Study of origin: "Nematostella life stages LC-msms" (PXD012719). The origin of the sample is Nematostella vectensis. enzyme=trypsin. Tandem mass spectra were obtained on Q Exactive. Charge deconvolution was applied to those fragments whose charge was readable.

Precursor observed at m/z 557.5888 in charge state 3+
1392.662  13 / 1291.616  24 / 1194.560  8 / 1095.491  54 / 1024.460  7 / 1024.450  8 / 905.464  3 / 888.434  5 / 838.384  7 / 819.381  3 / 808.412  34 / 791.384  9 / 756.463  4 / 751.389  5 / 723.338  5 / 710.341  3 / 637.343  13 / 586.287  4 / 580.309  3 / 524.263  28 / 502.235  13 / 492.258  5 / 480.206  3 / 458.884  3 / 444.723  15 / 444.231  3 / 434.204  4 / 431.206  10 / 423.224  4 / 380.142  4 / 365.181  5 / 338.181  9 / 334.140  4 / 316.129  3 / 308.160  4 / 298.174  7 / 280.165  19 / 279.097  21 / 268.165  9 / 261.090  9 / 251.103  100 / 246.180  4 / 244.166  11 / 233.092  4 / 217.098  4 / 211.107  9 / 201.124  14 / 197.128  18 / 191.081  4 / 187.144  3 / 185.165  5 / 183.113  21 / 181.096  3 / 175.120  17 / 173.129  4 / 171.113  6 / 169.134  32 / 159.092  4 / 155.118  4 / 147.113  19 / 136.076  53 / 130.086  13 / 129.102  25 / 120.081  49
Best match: DYTPVAWDHYFEK, 0.99
Modified residues: none | Molecular formula: C80H103N17O23 | Calculated mass: 1669.7413 Da | Error: +2.0 ppm | Bonds covered: 9 of 12 | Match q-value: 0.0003 | Source protein: Protein phosphatase methylesterase 1 (NEMVEDRAFT_v1g185277, A7S3L3) | Protein's organism: Nematostella vectensis | Precursor neutral mass: 1669.745 Da | Order not fixed by the main ion series: D1-Y2, W7-D8, F11-E12
Identified fragments:
147.11,y1
423.22,y3
586.29,y4
723.34,y5
1024.45,y7
1095.49,y8
1194.56,y9
1291.62,y10
431.21,y10 3+
1392.66,y11
279.10,b2
380.14,b3
129.10,y1-H2O
130.09,y1-NH3
261.09,b2-H2O
251.10,a2
169.13,int. PV-CO
171.11,int. VA
197.13,int. PV
268.17,int. PVA
280.17,int. TPV-H2O
298.17,int. TPV
120.08,immonium F
136.08,immonium Y
159.09,immonium W